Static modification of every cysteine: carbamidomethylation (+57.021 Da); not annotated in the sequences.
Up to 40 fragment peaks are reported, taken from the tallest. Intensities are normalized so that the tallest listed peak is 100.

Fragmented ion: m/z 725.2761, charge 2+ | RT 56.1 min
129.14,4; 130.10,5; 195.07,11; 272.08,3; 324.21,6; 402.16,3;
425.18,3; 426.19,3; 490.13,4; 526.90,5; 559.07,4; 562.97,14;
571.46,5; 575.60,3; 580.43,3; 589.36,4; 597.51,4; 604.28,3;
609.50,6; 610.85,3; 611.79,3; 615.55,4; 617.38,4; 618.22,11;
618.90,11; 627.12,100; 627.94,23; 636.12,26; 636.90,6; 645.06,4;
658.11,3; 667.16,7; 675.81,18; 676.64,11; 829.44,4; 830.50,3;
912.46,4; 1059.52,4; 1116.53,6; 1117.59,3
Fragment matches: 195.07 -> b2+ | 324.21 -> b3-H2O+ | 425.18 -> b4-H3PO4+ | 490.13 -> y4+ | 589.36 -> y5+ | 829.44 -> y8-H3PO4+
Best hit: HGFT[+79.9663]GNS[+79.9663]VNNSR
Chance of being right: 0.90
Competing matches: HGFT[+79.9663]GNSVNNS[+79.9663]R (confidence 0.05)
Chemical formula: C52H82N20O25P2 | Mass error: +9.7 ppm | Share of listed intensity explained: 9% | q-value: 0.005 | Stretches of unproven order: H1-G2, F3-S7, N9-R12

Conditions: Taxonomy: Saccharomyces cerevisiae. Protease: trypsin. The spectra were recorded on Orbitrap Fusion Lumos. Fragments were measured at unit resolution, so match them within 0.5 m/z.